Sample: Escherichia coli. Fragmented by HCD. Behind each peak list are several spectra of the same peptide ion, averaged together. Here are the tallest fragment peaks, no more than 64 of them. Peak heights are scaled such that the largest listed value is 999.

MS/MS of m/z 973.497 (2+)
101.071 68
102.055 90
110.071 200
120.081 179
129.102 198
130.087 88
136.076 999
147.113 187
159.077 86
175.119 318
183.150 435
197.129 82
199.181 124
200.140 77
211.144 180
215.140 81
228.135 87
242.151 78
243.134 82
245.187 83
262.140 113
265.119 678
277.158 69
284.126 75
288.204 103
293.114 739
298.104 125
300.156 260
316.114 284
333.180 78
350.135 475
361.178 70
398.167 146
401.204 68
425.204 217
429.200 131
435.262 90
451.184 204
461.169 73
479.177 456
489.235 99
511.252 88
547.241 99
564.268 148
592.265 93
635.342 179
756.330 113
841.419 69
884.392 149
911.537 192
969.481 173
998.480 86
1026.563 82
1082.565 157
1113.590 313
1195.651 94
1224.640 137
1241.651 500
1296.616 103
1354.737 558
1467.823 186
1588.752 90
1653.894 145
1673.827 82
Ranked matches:
* YEGEIIQSDRPGENILL [99%]
Chemical formula: C85H136N22O30
Monoisotopic mass: 1944.9793 Da
Explained intensity: 64%
Backbone bonds with an ion: 9 of 16
Source protein: Lactaldehyde dehydrogenase (aldA, P25553)
Order not shown by the fragments: Y1-E2, R10-I15
Assignments: 101.071 = Imm-Q; 102.055 = Imm-E; 136.076 = Imm-Y; 200.140 = internal NI-CO; 215.140 = internal EI-CO; 228.135 = internal NI; 242.151 = internal IQ; 243.134 = internal EI; 245.187 = y2; 265.119 = a2; 284.126 = internal PGE; 293.114 = b2; 298.104 = internal EGE-H2O; 300.156 = internal GEI; 316.114 = internal EGE; 350.135 = b3; 398.167 = internal PGEN; 429.200 = internal EGEI; 451.184 = a4; 461.169 = b4-H2O; 479.177 = b4; 511.252 = internal PGENI; 564.268 = a5; 592.265 = b5; 911.537 = y8; 1026.563 = y9; 1113.590 = y10; 1224.640 = y11-NH3; 1241.651 = y11; 1354.737 = y12; 1467.823 = y13; 1653.894 = y15